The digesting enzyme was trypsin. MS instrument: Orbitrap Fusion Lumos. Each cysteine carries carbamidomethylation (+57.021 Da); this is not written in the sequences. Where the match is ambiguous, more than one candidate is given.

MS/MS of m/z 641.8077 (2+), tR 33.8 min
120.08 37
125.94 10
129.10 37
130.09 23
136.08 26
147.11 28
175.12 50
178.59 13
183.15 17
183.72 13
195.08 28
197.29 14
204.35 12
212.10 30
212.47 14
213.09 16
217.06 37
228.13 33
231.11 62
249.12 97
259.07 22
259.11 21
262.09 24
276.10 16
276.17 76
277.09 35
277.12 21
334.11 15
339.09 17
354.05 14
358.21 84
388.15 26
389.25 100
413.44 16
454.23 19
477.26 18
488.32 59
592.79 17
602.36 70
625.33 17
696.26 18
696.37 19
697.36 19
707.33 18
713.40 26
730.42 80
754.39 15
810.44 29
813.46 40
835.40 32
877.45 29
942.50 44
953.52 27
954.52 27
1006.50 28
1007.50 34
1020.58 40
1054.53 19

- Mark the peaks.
  - 175.12: y1+
- 276.17: y2+
- 389.25: y3+
- 488.32: y4+
- 602.36: y5+
- 730.42: y6+
- 877.45: y7+
- 1006.50: y8+
- 277.12: b2+
- 713.40: y6-NH3+
- 813.46: y7-CH4SO+
- 942.50: y8-CH4SO+
- 259.11: b2-H2O+
- 388.15: b3-H2O+
- 249.12: a2+
- 120.08: imm F
- 1007.50: y8+ M+1

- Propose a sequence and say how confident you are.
  - EFEM[Oxidation]QNVITR | 99%

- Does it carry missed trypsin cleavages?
  Zero missed sites.

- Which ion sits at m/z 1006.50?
  m/z 1006.50 corresponds to y8+, i.e. the last 8 residues (EMQNVITR), charge 1+.

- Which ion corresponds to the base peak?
  The peak at m/z 389.25 comes from y3+, that is, the last 3 residues (ITR), charge 1+.